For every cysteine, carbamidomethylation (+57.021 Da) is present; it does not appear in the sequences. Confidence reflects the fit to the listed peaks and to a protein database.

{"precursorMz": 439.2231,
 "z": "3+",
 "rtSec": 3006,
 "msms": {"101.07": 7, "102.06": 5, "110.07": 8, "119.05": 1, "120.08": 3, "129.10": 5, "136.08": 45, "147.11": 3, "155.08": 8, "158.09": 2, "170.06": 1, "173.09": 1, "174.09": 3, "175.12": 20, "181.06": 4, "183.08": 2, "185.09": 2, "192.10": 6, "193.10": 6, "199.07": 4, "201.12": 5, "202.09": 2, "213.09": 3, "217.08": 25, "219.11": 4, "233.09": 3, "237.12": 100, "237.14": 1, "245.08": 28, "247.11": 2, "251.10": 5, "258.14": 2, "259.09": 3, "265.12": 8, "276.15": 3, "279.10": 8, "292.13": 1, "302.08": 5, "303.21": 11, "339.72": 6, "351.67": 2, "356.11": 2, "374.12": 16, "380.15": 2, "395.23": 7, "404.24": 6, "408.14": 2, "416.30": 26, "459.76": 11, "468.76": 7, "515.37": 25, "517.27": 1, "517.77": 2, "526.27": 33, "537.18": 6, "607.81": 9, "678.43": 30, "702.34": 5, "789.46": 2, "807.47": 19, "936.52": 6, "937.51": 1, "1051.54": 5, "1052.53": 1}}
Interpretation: TYDEEYVLKR [99%]
Mass error: +1.4 ppm
Matched intensity: 81%
Backbone bonds with an ion: 9 of 9
Protein match: (thale cress) hypothetical protein (AXX17_At3g07450, A0A384LA38)
Location: 111-120
Organism: Arabidopsis thaliana
Peak annotations: immonium E 102.06 | immonium Y 136.08 | y1-NH3 158.09 | y1 175.12 | int DE-CO 217.08 | a2 237.12 | int DE 245.08 | b2-H2O 247.11 | int YD-CO 251.10 | int EE 259.09 | b2 265.12 | int YD 279.10 | y2 303.21 | y5 2+ 339.72 | int DEE-H2O 356.11 | int DEE 374.12 | b3 380.15 | y6-H2O 2+ 395.23 | y6 2+ 404.24 | int YDE 408.14 | y3 416.30 | y7-H2O 2+ 459.76 | y7 2+ 468.76 | y4 515.37 | y8-H2O 2+ 517.27 | y8-NH3 2+ 517.77 | y8 2+ 526.27 | int YDEE 537.18 | y9 2+ 607.81 | y5 678.43 | y6-H2O 789.46 | y6 807.47 | y8 1051.54

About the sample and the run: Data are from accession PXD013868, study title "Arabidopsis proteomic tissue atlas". Organism(s): Arabidopsis thaliana. Tissues homogenized, trypsin digested; full proteome fractionated by hydrophilic strong anion exchange (24 fractions), phosphopeptides IMAC-enriched and basic RP fractionated; native SEC (Superose 6, 80 fractions); DDA on Q Exactive HF. Experimental condition: strain: Columbia-0; genotype: wild type. enzyme=trypsin. Note that the data were acquired on Q Exactive HF with HCD fragmentation.